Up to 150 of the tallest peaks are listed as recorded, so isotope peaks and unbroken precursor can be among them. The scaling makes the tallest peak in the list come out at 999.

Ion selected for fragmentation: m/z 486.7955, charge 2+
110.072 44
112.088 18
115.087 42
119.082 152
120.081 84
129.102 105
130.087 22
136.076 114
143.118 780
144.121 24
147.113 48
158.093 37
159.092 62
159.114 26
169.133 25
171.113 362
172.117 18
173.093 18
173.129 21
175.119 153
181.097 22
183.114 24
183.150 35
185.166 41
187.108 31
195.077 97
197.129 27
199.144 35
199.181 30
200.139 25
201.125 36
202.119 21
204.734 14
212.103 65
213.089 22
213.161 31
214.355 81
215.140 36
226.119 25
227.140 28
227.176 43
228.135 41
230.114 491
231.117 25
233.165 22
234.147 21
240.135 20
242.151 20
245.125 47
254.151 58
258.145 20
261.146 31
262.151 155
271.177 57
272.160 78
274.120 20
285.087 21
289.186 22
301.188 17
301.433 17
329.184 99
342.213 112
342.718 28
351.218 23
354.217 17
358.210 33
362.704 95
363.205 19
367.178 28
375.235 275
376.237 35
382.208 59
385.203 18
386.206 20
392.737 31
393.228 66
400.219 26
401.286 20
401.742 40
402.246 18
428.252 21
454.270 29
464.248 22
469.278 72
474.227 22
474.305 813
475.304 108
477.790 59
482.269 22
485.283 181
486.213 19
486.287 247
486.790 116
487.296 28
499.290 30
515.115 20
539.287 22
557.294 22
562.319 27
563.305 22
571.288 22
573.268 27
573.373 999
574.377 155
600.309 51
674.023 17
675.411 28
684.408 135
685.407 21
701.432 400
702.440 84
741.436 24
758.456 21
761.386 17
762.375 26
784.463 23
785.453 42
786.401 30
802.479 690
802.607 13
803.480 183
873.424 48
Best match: GITQVVISR
P(correct): 99%
Not ruled out: none in contention
Modified residues: none; Monoisotopic mass: 971.5764 Da; Precursor mass error: +0.1 ppm; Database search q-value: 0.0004; Order not shown by the fragments: G1-I2
Peak assignments: y5 (573.373) | y4 (474.305) | a2 (143.118) | y7 (802.479) | internal TQ (230.114) | y6 (701.432) | b2 (171.113) | y3 (375.235) | y7 M+1 (803.480) | y5 M+1 (574.377) | y2 (262.151) | y1 (175.119) | y6-NH3 (684.408) | y6-H2O++ (342.213) | y4 M+1 (475.304) | internal TQV (329.184) | y6 M+1 (702.440) | b3 (272.160) | y7-NH3++ (393.228) | internal TQ-H2O (212.103) | b4-H2O (382.208) | precursor-H2O++ (477.790) | b3-H2O (254.151) | y2-NH3 (245.125) | y7-NH3 (785.453) | internal QV (228.135) | internal VI-CO (185.166) | y7++ (401.742) | y1-NH3 (158.093) | internal IS (201.125) | internal IT (215.140) | y3 M+1 (376.237) | internal VV (199.144) | y3-NH3 (358.210) | internal VI (213.161) | y7-H2O++ (392.737) | b5 (499.290) | y6-H2O++ M+1 (342.718) | internal IT-H2O (197.129) | b4 (400.219) | internal TQ M+1 (231.117) | internal QV-CO (200.139) | internal IS-H2O (183.114) | a2 M+1 (144.121) | y6++ (351.218) | y7-H2O (784.463) | internal IS-CO (173.129) | y6-NH3 M+1 (685.407) | internal TQVV (428.252) | internal TQ-CO (202.119) | b2 M+1 (172.117) | imm(R-NH3) (112.088) | y7++ M+1 (402.246)

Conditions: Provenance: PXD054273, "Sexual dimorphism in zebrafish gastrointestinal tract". In terms of species, the sample is from Danio rerio. The sample: material: gastrointestinal tract. Proteins were digested with trypsin. Spectra were recorded on Q Exactive HF using HCD fragmentation.